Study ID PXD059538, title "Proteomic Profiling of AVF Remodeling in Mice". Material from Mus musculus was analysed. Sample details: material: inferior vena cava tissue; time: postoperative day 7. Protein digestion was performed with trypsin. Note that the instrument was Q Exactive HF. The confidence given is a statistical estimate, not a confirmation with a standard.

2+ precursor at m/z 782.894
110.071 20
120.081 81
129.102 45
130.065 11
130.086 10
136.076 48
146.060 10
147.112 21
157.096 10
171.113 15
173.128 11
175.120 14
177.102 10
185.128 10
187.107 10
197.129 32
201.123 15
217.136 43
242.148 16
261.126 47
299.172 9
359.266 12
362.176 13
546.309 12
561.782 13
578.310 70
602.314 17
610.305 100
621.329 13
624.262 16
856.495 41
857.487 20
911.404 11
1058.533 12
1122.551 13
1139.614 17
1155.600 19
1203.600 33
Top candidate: M[Oxidation]LTPPMGTVM[Oxidation]DVLK (confidence 75%); alternatively MLTPPM[Oxidation]GTVM[Oxidation]DVLK (confidence 10%)
Too few site-determining ions to place the modification firmly.
Protein match: Transforming growth factor-beta-induced protein ig-h3 (Tgfbi, P82198); Location: 497-510; Organism: Mus musculus; Precursor neutral mass: 1563.773 Da
Peak assignments for the leading candidate: 147.112 (y1), 359.266 (y3), 621.329 (y5), 1203.600 (y11), 602.314 (y11²⁺), 261.126 (b2), 362.176 (b3), 129.102 (y1-H2O), 130.086 (y1-NH3), 1139.614 (y11-CH4SO), 197.129 (b2-CH4SO)